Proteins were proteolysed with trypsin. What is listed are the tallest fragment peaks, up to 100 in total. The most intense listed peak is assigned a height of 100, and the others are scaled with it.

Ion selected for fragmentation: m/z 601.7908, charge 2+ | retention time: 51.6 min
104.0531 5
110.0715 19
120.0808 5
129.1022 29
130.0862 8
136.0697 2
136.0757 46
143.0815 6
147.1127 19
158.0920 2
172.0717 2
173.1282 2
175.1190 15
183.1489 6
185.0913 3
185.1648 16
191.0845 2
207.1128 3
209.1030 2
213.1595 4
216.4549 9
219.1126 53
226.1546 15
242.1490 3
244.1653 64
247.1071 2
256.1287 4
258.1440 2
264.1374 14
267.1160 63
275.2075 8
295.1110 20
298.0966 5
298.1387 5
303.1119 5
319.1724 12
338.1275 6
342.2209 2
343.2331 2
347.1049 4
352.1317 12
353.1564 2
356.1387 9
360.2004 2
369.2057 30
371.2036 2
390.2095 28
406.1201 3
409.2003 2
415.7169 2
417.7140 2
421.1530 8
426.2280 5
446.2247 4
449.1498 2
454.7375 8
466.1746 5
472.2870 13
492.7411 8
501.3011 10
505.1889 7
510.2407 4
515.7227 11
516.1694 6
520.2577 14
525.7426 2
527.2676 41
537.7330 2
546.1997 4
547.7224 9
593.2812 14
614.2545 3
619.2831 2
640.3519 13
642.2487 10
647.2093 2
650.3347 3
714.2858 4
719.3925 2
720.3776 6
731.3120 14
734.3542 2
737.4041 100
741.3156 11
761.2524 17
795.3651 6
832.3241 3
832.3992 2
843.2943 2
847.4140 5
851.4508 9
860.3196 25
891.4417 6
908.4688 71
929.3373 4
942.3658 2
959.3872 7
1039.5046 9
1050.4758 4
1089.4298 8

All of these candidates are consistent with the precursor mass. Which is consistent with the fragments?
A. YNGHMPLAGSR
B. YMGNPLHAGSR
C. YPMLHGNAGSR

B, i.e. YMGNPLHAGSR.

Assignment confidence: 99%
Peak labels:
737.4041  y7
908.4688  y9
267.1160  a2
136.0757  imm. Y
527.2676  y5
369.2057  y7^2+
390.2095  y4
295.1110  b2
110.0715  imm. H
175.1190  y1
520.2577  y10^2+
264.1374  y5^2+
593.2812  precursor-NH3^2+
640.3519  y6
319.1724  y3
352.1317  b3
1039.5046  y10
851.4508  y8
454.7375  y9^2+
795.3651  b7-H2O
891.4417  y9-NH3
720.3776  y7-NH3
426.2280  y8^2+
303.1119  internal-MGN
104.0531  imm. M
466.1746  b4
446.2247  y9-NH3^2+
510.2407  y5-NH3
546.1997  b5-NH3
172.0717  internal-GN
209.1030  internal-HA
353.1564  internal-HAGS
360.2004  y7-H2O^2+
417.7140  y8-NH3^2+
719.3925  y7-H2O
449.1498  b4-NH3
158.0920  y1-NH3
Another precursor seems to contribute: SMHC[+57.0215]MNVVPK/2 at m/z 601.78, with y1 147.1127, y2 244.1653, y3 343.2331, b3 356.1387, b4 516.1694, b5 647.2093, b6 761.2524, y7 847.4140, b7 860.3196, b8 959.3872